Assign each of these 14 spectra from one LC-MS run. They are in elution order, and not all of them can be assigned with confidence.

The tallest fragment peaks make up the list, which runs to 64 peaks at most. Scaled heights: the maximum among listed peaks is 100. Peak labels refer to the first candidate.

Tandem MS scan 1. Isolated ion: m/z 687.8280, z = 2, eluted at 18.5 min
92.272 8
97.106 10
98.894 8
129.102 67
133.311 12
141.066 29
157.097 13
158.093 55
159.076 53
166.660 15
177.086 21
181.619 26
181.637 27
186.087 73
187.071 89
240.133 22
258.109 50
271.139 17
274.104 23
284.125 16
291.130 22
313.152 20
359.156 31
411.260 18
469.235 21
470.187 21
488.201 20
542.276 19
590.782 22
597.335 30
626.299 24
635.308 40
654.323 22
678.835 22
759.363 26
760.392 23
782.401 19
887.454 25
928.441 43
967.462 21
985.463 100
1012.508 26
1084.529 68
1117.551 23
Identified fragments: [(177.086, "y2"), (291.130, "y3"), (759.363, "y9"), (887.454, "y10"), (1117.551, "y12"), (187.071, "b2"), (258.109, "b3"), (359.156, "b4"), (488.201, "b5"), (928.441, "b10"), (985.463, "b11"), (1084.529, "b12"), (635.308, "b14²⁺"), (274.104, "y3-NH3"), (470.187, "b5-H2O"), (967.462, "b11-H2O"), (590.782, "b13-H2O²⁺"), (626.299, "b14-H2O²⁺"), (159.076, "a2"), (678.835, "parent-H2O²⁺"), (129.102, "internal GV-CO"), (157.097, "internal GV"), (158.093, "internal NA-CO"), (186.087, "internal NA"), (271.139, "internal GVN"), (313.152, "internal PSGA")]
Suggested sequence: GEATEKPSGAGVNAS, probability 0.99
Mods: none | Monoisotopic mass: 1373.6423 Da | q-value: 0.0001 | Observed mass: 1373.641 Da | Stretches of unproven order: G1-E2, P7-A10

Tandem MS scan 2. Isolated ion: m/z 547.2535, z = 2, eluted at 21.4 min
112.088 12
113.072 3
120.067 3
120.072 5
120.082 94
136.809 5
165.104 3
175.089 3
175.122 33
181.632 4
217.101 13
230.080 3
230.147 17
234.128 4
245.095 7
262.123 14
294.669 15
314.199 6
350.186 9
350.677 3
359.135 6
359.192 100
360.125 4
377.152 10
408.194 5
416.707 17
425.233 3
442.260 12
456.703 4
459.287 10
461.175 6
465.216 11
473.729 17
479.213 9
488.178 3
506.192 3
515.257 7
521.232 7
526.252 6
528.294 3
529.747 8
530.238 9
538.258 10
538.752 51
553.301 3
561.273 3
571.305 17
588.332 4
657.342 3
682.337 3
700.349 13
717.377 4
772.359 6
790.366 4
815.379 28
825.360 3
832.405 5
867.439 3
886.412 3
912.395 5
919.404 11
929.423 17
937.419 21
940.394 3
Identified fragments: [(175.122, "y1"), (459.287, "y3"), (588.332, "y4"), (294.669, "y4²⁺"), (717.377, "y5"), (359.192, "y5²⁺"), (832.405, "y6"), (416.707, "y6²⁺"), (473.729, "y7²⁺"), (262.123, "b2"), (377.152, "b3"), (506.192, "b4"), (919.404, "b7"), (314.199, "y2-NH3"), (442.260, "y3-NH3"), (571.305, "y4-NH3"), (700.349, "y5-NH3"), (350.186, "y5-H2O²⁺"), (350.677, "y5-NH3²⁺"), (815.379, "y6-NH3"), (408.194, "y6-NH3²⁺"), (929.423, "y7-NH3"), (465.216, "y7-NH3²⁺"), (245.095, "b2-NH3"), (360.125, "b3-NH3"), (234.128, "a2"), (538.258, "parent-H2O²⁺"), (538.752, "parent-NH3²⁺"), (230.080, "internal ND"), (112.088, "R-NH3 immonium"), (120.082, "F immonium")]
Suggested sequence: FNDEEQRR, probability 0.99
Mods: none | Monoisotopic mass: 1092.4948 Da | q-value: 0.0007 | Observed mass: 1092.492 Da | Stretches of unproven order: Q6-R7

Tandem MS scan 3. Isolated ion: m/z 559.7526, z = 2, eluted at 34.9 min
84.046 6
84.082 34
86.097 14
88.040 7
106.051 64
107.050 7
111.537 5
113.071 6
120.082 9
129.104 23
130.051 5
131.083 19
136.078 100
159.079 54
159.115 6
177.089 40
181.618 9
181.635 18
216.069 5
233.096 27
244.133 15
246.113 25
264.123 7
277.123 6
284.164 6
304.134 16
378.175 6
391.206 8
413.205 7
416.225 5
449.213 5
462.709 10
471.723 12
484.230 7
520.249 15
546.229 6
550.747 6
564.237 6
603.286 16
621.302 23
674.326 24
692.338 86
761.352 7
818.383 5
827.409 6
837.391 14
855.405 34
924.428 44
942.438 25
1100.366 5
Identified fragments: [(106.051, "y1"), (177.089, "y2"), (264.123, "y3"), (244.133, "b2"), (391.206, "b3"), (520.249, "b4"), (621.302, "b5"), (692.338, "b6"), (855.405, "b7"), (942.438, "b8"), (471.723, "b8²⁺"), (88.040, "y1-H2O"), (159.079, "y2-H2O"), (246.113, "y3-H2O"), (603.286, "b5-H2O"), (674.326, "b6-H2O"), (837.391, "b7-H2O"), (924.428, "b8-H2O"), (462.709, "b8-H2O²⁺"), (827.409, "a7"), (277.123, "internal FE"), (449.213, "internal FETA"), (84.046, "E-H2O immonium"), (84.082, "K-NH3 immonium"), (120.082, "F immonium"), (136.078, "Y immonium")]
Suggested sequence: KDFETAYSAS, probability 0.99
Mods: none | Monoisotopic mass: 1117.4928 Da | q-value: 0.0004 | Observed mass: 1117.491 Da | Stretches of unproven order: K1-D2

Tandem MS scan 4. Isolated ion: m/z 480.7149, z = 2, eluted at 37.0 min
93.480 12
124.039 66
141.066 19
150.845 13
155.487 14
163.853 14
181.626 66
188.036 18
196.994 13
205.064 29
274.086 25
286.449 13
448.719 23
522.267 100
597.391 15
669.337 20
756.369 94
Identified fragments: [(522.267, "y4"), (669.337, "y5"), (756.369, "y6"), (205.064, "b2"), (141.066, "b2-CH4SO"), (274.086, "b3-H2O"), (448.719, "parent-CH4SO²⁺")]
Suggested sequence: GM[Oxidation]SFPSYR, probability 0.85
Mods: oxidation on M2 | Monoisotopic mass: 959.4171 Da | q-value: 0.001 | Observed mass: 959.415 Da | Stretches of unproven order: G1-M2, P5-R8

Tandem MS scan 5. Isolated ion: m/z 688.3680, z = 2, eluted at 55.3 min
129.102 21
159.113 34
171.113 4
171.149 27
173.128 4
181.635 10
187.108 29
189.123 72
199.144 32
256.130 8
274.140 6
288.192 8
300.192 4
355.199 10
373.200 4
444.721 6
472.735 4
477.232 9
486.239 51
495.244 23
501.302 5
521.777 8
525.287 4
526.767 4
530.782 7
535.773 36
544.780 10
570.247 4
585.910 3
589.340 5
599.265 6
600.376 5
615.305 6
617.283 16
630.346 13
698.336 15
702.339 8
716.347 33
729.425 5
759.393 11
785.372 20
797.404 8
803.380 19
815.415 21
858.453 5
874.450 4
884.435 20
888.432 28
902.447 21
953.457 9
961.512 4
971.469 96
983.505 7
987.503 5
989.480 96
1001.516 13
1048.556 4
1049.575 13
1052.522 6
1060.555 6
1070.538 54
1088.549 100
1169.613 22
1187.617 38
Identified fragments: [(189.123, "y2"), (288.192, "y3"), (187.108, "b2"), (274.140, "b3"), (501.302, "b5"), (630.346, "b6"), (759.393, "b7"), (888.432, "b8"), (444.721, "b8²⁺"), (989.480, "b9"), (495.244, "b9²⁺"), (1088.549, "b10"), (544.780, "b10²⁺"), (1187.617, "b11"), (171.113, "y2-H2O"), (256.130, "b3-H2O"), (355.199, "b4-H2O"), (971.469, "b9-H2O"), (486.239, "b9-H2O²⁺"), (1070.538, "b10-H2O"), (535.773, "b10-H2O²⁺"), (1169.613, "b11-H2O"), (159.113, "a2"), (1060.555, "a10"), (171.149, "internal VV-CO"), (199.144, "internal VV"), (300.192, "internal TVV")]
Suggested sequence: SVSVKEEETVVVA, probability 0.99
Mods: none | Monoisotopic mass: 1374.7242 Da | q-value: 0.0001 | Observed mass: 1374.721 Da | Stretches of unproven order: S1-V2, V4-K5, V12-A13

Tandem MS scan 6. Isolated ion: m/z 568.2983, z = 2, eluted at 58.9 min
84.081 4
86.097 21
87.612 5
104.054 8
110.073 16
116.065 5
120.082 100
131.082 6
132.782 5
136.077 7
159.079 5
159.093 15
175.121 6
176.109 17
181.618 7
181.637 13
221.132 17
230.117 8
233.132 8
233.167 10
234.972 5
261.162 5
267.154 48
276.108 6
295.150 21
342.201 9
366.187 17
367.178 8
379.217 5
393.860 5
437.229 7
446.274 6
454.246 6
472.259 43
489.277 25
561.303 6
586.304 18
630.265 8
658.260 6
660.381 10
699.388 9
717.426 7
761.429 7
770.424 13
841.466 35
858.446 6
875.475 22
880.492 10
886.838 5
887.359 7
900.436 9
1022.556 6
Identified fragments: [(472.259, "y5"), (586.304, "y6"), (699.388, "y7"), (770.424, "y8"), (841.466, "y9"), (295.150, "b2"), (366.187, "b3"), (437.229, "b4"), (267.154, "a2"), (84.081, "K-NH3 immonium"), (86.097, "L/I immonium"), (120.082, "F immonium")]
Suggested sequence: FFAAINPGNGK, probability 0.99
Mods: none | Monoisotopic mass: 1134.5822 Da | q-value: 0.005 | Observed mass: 1134.582 Da | Stretches of unproven order: P7-K11

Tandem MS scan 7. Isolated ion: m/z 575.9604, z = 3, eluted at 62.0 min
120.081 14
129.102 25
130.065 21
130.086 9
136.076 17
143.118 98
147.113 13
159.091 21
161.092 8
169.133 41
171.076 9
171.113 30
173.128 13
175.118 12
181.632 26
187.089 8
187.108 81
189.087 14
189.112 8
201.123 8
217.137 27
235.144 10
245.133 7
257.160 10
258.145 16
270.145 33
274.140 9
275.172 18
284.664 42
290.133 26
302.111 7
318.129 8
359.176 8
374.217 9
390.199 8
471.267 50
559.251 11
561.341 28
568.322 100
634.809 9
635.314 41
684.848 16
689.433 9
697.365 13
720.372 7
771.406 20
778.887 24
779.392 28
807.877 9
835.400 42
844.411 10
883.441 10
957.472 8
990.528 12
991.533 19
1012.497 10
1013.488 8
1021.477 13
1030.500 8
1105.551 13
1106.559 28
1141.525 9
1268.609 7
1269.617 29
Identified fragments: [(147.113, "y1"), (561.341, "y5"), (689.433, "y6"), (990.528, "y9"), (1105.551, "y10"), (1268.609, "y11"), (634.809, "y11²⁺"), (171.113, "b2"), (258.145, "b3"), (129.102, "y1-H2O"), (130.086, "y1-NH3"), (143.118, "a2"), (120.081, "F immonium"), (136.076, "Y immonium")]
Suggested sequence: AVSTVYN[Deamidated]GEDKPGFLK, probability 0.95
Mods: deamidation on N7 | Monoisotopic mass: 1724.8621 Da | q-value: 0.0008 | Observed mass: 1724.859 Da | Stretches of unproven order: A1-V2, T4-V5, G8-D10, P12-L15

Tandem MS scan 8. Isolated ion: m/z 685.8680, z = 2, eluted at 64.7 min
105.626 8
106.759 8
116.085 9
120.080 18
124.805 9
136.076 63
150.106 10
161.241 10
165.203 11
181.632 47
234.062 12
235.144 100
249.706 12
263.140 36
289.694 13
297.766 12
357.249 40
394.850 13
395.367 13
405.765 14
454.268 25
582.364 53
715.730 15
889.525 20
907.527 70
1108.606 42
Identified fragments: [(357.249, "y3"), (582.364, "y5"), (907.527, "y8"), (454.268, "y8²⁺"), (1108.606, "y10"), (263.140, "b2"), (889.525, "y8-H2O"), (235.144, "a2"), (136.076, "Y immonium")]
Suggested sequence: YVSNPDLPQPLK, probability 0.80
Observed mass: 1369.721 Da

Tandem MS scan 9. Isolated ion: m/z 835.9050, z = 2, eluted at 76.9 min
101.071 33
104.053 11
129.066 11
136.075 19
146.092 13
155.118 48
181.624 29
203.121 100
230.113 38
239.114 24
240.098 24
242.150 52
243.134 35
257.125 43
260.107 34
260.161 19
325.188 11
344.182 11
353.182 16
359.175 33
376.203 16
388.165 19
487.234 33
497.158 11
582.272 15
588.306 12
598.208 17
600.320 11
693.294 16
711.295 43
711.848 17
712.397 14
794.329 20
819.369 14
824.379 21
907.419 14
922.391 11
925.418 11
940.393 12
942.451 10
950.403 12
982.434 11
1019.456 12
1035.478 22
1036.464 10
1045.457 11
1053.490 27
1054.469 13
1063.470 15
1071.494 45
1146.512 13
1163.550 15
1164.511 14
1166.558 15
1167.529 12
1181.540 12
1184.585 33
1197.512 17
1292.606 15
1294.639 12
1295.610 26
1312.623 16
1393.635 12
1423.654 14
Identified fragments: [(260.161, "y2"), (712.397, "y6"), (1071.494, "y9"), (1184.585, "y10"), (1312.623, "y11"), (359.175, "b3"), (487.234, "b4"), (600.320, "b5"), (1197.512, "b10"), (242.150, "y2-H2O"), (243.134, "y2-NH3"), (344.182, "y3-NH3"), (1053.490, "y9-H2O"), (1054.469, "y9-NH3"), (1166.558, "y10-H2O"), (1294.639, "y11-H2O"), (1295.610, "y11-NH3"), (1423.654, "y12-NH3"), (711.848, "y12-H2O²⁺"), (1292.606, "b11-H2O"), (1393.635, "b12-H2O"), (203.121, "a2"), (388.165, "internal MQQ"), (101.071, "Q immonium"), (104.053, "M immonium")]
Suggested sequence: VMQQIDEDHTLTQL, probability 0.90
Mods: none | Monoisotopic mass: 1669.7981 Da | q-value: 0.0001 | Observed mass: 1669.795 Da | Stretches of unproven order: V1-Q3, D6-D8, H9-T10, L11-T12, Q13-L14

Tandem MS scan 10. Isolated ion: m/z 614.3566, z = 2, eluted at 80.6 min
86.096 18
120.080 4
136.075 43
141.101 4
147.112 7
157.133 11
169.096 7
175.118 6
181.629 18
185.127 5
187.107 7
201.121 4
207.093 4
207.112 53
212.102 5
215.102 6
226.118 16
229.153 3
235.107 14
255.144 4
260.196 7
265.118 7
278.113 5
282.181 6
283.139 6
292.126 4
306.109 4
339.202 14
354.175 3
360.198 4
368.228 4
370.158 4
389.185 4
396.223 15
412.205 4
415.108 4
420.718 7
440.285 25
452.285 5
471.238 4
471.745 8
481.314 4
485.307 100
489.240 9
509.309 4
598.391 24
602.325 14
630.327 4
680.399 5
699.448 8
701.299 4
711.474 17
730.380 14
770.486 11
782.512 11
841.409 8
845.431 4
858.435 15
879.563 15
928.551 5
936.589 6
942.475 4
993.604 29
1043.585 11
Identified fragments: [(147.112, "y1"), (260.196, "y2"), (485.307, "y4"), (598.391, "y5"), (711.474, "y6"), (782.512, "y7"), (879.563, "y8"), (440.285, "y8²⁺"), (936.589, "y9"), (993.604, "y10"), (235.107, "b2"), (292.126, "b3"), (630.327, "b7"), (207.112, "a2"), (602.325, "a7"), (141.101, "internal PA-CO"), (157.133, "internal AL-CO"), (169.096, "internal PA"), (185.127, "internal AL"), (212.102, "internal GGP"), (226.118, "internal PQ"), (278.113, "internal YGG"), (282.181, "internal PAL"), (283.139, "internal GGPA"), (339.202, "internal IPQ"), (452.285, "internal LIPQ"), (86.096, "L/I immonium"), (136.075, "Y immonium")]
Suggested sequence: AYGGPALIPQIK, probability 0.99
Mods: none | Monoisotopic mass: 1226.7023 Da | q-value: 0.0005 | Observed mass: 1226.699 Da | Stretches of unproven order: A1-Y2, P9-Q10

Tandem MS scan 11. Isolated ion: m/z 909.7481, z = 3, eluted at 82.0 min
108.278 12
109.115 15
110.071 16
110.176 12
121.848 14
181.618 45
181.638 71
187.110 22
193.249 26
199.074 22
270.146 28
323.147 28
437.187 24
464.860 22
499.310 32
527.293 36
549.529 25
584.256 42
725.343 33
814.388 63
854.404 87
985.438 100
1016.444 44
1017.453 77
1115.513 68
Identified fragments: [(814.388, "y6"), (1016.444, "y8"), (1115.513, "y9"), (527.293, "b4"), (854.404, "b7"), (985.438, "b8"), (270.146, "internal PAT")]
Suggested sequence: REQLPDDMPATN[Deamidated]GSVVSDSYNFQR, probability 0.90
Mods: deamidation on N12 | Monoisotopic mass: 2726.2242 Da | Observed mass: 2726.222 Da | Stretches of unproven order: R1-L4, P5-D7, P9-V15, S17-D18, S19-R24

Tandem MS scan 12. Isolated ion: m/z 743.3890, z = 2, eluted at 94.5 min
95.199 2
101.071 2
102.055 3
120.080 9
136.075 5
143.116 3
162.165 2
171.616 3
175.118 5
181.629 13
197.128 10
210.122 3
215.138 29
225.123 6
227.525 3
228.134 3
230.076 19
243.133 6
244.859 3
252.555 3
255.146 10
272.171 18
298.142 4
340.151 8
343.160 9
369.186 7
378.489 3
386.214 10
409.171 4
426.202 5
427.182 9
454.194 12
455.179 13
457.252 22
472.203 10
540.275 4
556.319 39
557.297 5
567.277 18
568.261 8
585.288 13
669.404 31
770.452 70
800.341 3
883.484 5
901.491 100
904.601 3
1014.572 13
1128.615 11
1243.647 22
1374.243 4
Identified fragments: [(175.118, "y1"), (272.171, "y2"), (386.214, "y3"), (457.252, "y4"), (556.319, "y5"), (669.404, "y6"), (770.452, "y7"), (901.491, "y8"), (1014.572, "y9"), (1128.615, "y10"), (1243.647, "y11"), (243.133, "b2"), (472.203, "b4"), (585.288, "b5"), (255.146, "y2-NH3"), (369.186, "y3-NH3"), (883.484, "y8-H2O"), (225.123, "b2-H2O"), (340.151, "b3-H2O"), (454.194, "b4-H2O"), (455.179, "b4-NH3"), (567.277, "b5-H2O"), (568.261, "b5-NH3"), (800.341, "b7-NH3"), (102.055, "a1"), (215.138, "a2"), (228.134, "internal NL"), (230.076, "internal DN"), (343.160, "internal IDN")]
Suggested sequence: EIDNLMTIVANPR, probability 0.99
Mods: none | Monoisotopic mass: 1484.7657 Da | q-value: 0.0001 | Observed mass: 1484.763 Da | Stretches of unproven order: E1-I2

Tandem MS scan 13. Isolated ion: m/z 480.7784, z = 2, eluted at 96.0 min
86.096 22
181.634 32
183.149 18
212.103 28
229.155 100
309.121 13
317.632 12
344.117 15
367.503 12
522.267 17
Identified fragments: [(229.155, "y2"), (212.103, "b2"), (522.267, "b5"), (309.121, "b3-NH3"), (86.096, "L/I immonium")]
Suggested sequence: NPNPVPIPL, probability 0.85
Mods: none | Monoisotopic mass: 959.5440 Da | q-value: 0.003 | Observed mass: 959.542 Da | Stretches of unproven order: N1-P2, N3-V5, P6-I7, P8-L9

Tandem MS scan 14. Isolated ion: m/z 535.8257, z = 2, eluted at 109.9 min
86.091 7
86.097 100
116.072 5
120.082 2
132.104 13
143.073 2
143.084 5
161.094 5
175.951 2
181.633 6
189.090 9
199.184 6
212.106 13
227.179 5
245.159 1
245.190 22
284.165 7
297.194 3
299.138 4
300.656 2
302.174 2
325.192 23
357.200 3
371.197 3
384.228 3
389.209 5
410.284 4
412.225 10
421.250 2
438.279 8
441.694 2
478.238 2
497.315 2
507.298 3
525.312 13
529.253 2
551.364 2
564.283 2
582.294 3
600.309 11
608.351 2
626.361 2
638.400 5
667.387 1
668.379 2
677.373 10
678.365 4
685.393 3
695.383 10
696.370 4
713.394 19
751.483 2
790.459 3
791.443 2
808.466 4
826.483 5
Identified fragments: [(132.104, "y1"), (245.190, "y2"), (189.090, "b2"), (302.174, "b3"), (389.209, "b4"), (600.309, "b6"), (713.394, "b7"), (826.483, "b8"), (227.179, "y2-H2O"), (751.483, "y7-H2O"), (284.165, "b3-H2O"), (371.197, "b4-H2O"), (582.294, "b6-H2O"), (695.383, "b7-H2O"), (696.370, "b7-NH3"), (808.466, "b8-H2O"), (161.094, "a2"), (212.106, "internal PN"), (299.138, "internal SPN"), (325.192, "internal PNI"), (412.225, "internal LSPN"), (438.279, "internal PNII"), (551.364, "internal PNIII"), (86.097, "L/I immonium")]
Suggested sequence: STLSPNIIIL, probability 0.99
Mods: none | Monoisotopic mass: 1069.6383 Da | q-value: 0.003 | Observed mass: 1069.637 Da | Stretches of unproven order: S1-T2, P5-N6

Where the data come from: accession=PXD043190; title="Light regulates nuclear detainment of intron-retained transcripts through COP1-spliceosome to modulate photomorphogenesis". Sample origin: Arabidopsis thaliana. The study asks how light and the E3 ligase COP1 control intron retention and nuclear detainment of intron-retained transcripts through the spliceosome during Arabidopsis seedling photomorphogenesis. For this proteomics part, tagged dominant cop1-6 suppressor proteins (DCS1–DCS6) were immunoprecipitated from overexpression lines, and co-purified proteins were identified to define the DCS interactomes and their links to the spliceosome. Recorded for this sample: genotype: DCS1 overexpression (YFP tag); treatment: immunoprecipitation bait DCS1 (YFP tag). Digestion protease: trypsin. The instrument was Orbitrap Fusion, and the fragmentation method was HCD.